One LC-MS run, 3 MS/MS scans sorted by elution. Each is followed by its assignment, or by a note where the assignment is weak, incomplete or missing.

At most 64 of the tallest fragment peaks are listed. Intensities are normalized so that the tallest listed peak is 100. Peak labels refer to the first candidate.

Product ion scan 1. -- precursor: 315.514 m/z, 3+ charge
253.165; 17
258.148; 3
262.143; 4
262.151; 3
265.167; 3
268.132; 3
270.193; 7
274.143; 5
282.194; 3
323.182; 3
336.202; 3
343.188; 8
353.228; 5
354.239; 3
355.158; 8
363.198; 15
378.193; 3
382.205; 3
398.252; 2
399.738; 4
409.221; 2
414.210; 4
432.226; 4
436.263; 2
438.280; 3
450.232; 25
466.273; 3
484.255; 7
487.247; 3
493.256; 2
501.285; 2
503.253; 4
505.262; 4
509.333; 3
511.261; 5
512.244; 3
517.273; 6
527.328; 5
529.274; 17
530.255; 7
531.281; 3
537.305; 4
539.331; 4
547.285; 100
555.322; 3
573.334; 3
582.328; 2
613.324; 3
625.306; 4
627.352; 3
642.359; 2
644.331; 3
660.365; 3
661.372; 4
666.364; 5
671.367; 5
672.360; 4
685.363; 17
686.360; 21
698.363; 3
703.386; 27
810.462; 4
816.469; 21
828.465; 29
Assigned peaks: none
Rank 1: unknown

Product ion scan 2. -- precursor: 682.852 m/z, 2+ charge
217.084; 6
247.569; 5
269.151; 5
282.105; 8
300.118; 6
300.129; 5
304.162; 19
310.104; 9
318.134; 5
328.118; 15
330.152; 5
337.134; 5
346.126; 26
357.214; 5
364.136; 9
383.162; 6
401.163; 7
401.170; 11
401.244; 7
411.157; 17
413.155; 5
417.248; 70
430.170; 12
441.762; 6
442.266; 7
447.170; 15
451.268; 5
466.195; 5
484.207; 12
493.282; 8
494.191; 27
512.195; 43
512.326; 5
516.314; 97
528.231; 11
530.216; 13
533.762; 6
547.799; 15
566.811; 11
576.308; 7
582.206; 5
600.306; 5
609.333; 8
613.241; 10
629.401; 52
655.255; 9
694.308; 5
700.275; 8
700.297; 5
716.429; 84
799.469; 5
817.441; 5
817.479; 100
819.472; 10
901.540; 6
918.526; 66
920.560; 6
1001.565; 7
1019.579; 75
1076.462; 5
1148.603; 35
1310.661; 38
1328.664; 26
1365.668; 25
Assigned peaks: none
Rank 1: not identified

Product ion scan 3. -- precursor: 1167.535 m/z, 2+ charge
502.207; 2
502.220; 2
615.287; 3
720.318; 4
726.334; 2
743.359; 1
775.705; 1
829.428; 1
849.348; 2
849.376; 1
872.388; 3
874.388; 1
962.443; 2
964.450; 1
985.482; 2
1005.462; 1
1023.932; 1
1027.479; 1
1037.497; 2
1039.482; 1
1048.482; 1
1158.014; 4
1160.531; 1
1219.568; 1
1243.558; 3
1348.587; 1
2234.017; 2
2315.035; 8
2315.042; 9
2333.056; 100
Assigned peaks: none
Rank 1: unknown

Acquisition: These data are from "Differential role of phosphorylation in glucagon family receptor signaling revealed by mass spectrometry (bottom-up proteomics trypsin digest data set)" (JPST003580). Species: Homo sapiens. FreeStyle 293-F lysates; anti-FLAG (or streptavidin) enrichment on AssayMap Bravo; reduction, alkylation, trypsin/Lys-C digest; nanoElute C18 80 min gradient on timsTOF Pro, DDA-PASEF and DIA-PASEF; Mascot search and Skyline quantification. The digestion used trypsin.